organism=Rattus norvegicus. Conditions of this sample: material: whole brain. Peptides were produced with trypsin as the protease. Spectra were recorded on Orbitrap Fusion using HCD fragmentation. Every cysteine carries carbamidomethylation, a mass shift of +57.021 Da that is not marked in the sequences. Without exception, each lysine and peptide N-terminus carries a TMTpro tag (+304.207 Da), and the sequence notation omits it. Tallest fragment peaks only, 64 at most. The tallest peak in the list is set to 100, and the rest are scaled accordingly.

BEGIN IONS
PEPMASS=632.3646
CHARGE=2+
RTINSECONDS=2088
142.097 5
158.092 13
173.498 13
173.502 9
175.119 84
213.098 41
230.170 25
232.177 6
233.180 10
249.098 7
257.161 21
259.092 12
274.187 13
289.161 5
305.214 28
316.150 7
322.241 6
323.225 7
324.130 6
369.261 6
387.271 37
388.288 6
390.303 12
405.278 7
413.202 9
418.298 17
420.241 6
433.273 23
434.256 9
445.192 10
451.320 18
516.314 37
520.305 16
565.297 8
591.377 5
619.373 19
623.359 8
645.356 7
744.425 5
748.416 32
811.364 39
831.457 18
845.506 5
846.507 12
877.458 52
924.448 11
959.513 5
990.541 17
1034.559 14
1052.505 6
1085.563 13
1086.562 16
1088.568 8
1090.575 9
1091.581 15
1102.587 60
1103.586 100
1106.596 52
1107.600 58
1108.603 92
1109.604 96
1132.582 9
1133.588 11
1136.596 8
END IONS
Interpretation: QSVEEIVR
Confidence in the match: high
PTMs: only the fixed ones; Precursor mass error: -0.7 ppm; Explained intensity: 35%; Backbone bonds with an ion: 7 of 7; Protein: Phosphoglucomutase-like protein 5 (Pgm5, D3ZVR9); Location: 412-419
Fragment ions: 175.119 y1; 274.187 y2; 387.271 y3; 516.314 y4; 645.356 y5; 744.425 y6; 831.457 y7; 433.273 b1; 520.305 b2; 619.373 b3; 748.416 b4; 877.458 b5; 990.541 b6; 158.092 y1-NH3; 257.161 y2-NH3; 369.261 y3-H2O; 405.278 a1; 591.377 a3; 623.359 precursor-H2O^2+; 316.150 internal SVE; 445.192 internal SVEE; 305.214 intact tag